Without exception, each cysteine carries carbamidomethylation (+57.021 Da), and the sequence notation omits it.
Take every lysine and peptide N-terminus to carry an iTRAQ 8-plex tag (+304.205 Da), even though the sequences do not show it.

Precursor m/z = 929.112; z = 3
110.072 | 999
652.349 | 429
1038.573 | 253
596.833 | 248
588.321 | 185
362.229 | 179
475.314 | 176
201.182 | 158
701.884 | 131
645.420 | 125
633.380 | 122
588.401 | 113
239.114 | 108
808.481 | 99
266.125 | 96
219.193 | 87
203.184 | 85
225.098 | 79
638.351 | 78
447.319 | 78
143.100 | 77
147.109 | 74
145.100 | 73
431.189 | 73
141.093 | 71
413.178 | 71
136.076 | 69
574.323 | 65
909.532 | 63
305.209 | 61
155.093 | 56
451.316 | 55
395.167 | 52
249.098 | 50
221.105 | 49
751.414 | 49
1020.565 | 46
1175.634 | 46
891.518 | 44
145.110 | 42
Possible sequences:
* GILGYTEHQVVSSDFNSDTHSST | 99%
Mods: only the fixed ones | Chemical formula: C112[13C]7H181N32[15N]O44 | Share of listed intensity explained: 73% | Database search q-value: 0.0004 | Source protein: Glyceraldehyde-3-phosphate dehydrogenase (GAPDH, P04406) | Position in protein: 272-294 | Organism: Homo sapiens | Observed mass: 2784.314 Da | Termini: one end was not made by the enzyme | Order not fixed by the main ion series: S12-T19, H20-T23
Fragment assignments: 431.189 [y4] | 362.229 [b1] | 475.314 [b2] | 588.401 [b3] | 645.420 [b4] | 808.481 [b5] | 909.532 [b6] | 1038.573 [b7] | 1175.634 [b8] | 588.321 [b8++] | 652.349 [b9++] | 701.884 [b10++] | 751.414 [b11++] | 413.178 [y4-H2O] | 891.518 [b6-H2O] | 1020.565 [b7-H2O] | 447.319 [a2] | 221.105 [TH-H2O internal] | 225.098 [HS internal] | 239.114 [TH internal] | 266.125 [HQ internal] | 395.167 [EHQ internal] | 110.072 [imm(H)] | 136.076 [imm(Y)] | 305.209 [intact tag]

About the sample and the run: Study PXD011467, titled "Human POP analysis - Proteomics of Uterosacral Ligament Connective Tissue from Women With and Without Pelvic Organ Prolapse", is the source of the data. Sample origin: Homo sapiens. Sample conditions: material: uterosacral ligament connective tissue. The enzyme used for digestion was trypsin. Note that the instrument was Q Exactive.